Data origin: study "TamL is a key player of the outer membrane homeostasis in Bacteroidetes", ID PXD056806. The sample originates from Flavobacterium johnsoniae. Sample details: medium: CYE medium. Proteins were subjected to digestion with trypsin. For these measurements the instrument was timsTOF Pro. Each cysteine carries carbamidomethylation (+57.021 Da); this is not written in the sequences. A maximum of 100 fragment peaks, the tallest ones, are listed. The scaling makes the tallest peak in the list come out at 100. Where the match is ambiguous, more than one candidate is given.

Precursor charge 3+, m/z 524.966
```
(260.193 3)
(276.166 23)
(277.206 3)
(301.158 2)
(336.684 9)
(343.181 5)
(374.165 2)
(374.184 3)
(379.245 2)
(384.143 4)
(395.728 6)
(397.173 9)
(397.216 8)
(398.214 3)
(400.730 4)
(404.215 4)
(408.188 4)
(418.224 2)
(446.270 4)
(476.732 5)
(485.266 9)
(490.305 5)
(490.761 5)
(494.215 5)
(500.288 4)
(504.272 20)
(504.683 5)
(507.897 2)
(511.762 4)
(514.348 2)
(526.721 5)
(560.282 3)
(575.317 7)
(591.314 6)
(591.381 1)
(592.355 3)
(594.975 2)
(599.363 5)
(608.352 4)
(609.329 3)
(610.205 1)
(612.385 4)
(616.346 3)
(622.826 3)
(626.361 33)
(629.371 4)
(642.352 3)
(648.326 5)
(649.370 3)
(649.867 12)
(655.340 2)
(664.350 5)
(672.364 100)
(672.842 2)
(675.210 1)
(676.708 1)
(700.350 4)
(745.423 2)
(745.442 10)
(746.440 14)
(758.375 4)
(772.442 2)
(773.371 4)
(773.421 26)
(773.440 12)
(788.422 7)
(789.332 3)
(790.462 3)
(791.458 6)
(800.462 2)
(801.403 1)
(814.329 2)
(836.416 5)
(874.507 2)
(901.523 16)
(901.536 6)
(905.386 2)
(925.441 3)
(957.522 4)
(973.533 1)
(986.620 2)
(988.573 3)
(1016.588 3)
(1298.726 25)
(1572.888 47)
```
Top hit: QRVEIFKPAIDTR, probability 99%
Modified residues: none; Chemical formula: C70H117N21O20; Backbone bonds with an ion: 6 of 12; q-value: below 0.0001; From protein: Thymidine kinase (tdk, A5FME9); Organism: Flavobacterium johnsoniae; Neutral mass: 1571.876 Da
Ions assigned: 672.364 = y6 | 1572.888 = precursor | 626.361 = b5 | 276.166 = y2 | 504.272 = y4 | 901.523 = b7 | 773.440 = b6 | 336.684 = y6^2+ | 575.317 = y5 | 400.730 = y7^2+ | 608.352 = b5-H2O | 649.370 = b11^2+ | 609.329 = b5-NH3 | 800.462 = y7 | 655.340 = y6-NH3 | 374.165 = y3-NH3